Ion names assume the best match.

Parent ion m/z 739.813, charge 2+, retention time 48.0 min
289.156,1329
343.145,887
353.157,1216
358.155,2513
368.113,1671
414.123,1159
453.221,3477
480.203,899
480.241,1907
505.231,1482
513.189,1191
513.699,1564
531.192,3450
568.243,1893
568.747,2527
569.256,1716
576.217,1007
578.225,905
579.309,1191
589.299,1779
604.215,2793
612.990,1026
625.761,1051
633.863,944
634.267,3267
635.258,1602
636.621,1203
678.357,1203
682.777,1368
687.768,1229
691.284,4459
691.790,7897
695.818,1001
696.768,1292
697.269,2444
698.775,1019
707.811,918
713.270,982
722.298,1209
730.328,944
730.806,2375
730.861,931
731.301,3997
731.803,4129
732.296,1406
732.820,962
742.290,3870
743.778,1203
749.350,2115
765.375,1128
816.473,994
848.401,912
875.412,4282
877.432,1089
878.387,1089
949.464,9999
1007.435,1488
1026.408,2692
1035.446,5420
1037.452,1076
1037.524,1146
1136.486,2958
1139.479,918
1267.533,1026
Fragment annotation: b3 343.145, y3 453.221, b9(2+) 513.699, y4 568.243, y9(2+) 568.747, b10-H2O(2+) 578.225, b5 604.215, y10-NH3(2+) 625.761, y10(2+) 634.267, y11-NH3(2+) 682.777, y11(2+) 691.284, precursor-H2O(2+) 730.806, precursor-NH3(2+) 731.301, precursor-NH3(2+) 13C 731.803, y7 875.412, b9 1026.408, y8 1035.446, y9 1136.486, y10 1267.533
Peptide call: PNMTC[+57.0215]HGIDFMR
Conf.: 0.99
Other possibilities: none
Monoisotopic mass: 1477.6265 Da; Share of listed intensity explained: 40%; Precursor neutral mass: 1477.611 Da; Peptide ends: one end was not made by the enzyme; Order not fixed by the main ion series: H6-I8, F10-R12

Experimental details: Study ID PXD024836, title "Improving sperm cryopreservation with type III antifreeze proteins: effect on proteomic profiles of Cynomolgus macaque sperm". The study asks how antifreeze protein III (AFP III) protects cynomolgus macaque sperm during cryopreservation. Sperm proteomes of three groups were compared: fresh sperm, sperm frozen-thawed without AFP III, and sperm frozen-thawed with 0.1 µg/ml AFP III. Washed sperm were sonicated in lysis buffer, and protein was quantified by BCA and digested with trypsin. Peptides were separated on a 25 cm C18 column with a nanoElute UHPLC and analysed label-free on a timsTOF Pro in PASEF mode. Experimental condition: organism: Macaca fascicularis; material: sperm. Proteins were cut into peptides with trypsin. Mass spectrometer used: timsTOF Pro.